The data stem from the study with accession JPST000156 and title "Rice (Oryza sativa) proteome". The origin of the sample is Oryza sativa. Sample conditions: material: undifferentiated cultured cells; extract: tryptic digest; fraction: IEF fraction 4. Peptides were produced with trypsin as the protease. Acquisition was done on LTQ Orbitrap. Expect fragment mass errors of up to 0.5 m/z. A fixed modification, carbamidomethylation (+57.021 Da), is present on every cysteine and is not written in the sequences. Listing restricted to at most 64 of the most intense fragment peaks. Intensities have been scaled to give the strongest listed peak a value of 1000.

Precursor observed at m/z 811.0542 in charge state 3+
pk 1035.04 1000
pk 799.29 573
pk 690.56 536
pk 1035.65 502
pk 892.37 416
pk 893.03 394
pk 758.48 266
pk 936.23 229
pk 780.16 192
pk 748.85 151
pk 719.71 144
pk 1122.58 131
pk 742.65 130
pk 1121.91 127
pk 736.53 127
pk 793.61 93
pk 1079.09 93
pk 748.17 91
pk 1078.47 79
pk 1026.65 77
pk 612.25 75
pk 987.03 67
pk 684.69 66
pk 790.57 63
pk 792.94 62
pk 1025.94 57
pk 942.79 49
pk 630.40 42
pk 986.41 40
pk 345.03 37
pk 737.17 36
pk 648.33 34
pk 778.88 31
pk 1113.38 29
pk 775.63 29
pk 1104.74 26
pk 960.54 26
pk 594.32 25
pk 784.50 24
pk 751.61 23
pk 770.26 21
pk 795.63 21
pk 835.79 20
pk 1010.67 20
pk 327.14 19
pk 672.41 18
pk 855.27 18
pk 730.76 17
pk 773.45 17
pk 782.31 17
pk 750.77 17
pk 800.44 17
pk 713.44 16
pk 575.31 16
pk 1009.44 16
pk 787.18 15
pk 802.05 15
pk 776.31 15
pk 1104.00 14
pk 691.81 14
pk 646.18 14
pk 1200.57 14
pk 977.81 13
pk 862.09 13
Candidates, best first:
  STSSPTSPQGPNSGHFSSLAESLR: almost certain, 99%
Mods: none
Calculated monoisotopic mass: 2430.1411 Da
Cleavages seen: 9 of 23
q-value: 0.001
Organism: Oryza sativa
Precursor neutral mass: 2430.141 Da
Peak assignments: y7 at 775.63, y14^2 at 751.61, y15^2 at 780.16, y17^2 at 892.37, y18^2 at 936.23, y19^2 at 986.41, y20^2 at 1035.04, y20^3 at 690.56, y21^2 at 1078.47, y21^3 at 719.71, y22^2 at 1121.91, y22^3 at 748.85, b7 at 648.33, y7-NH3 at 758.48, b7-H2O at 630.40, y14-H2O^2 or y22-H2O^3 at 742.65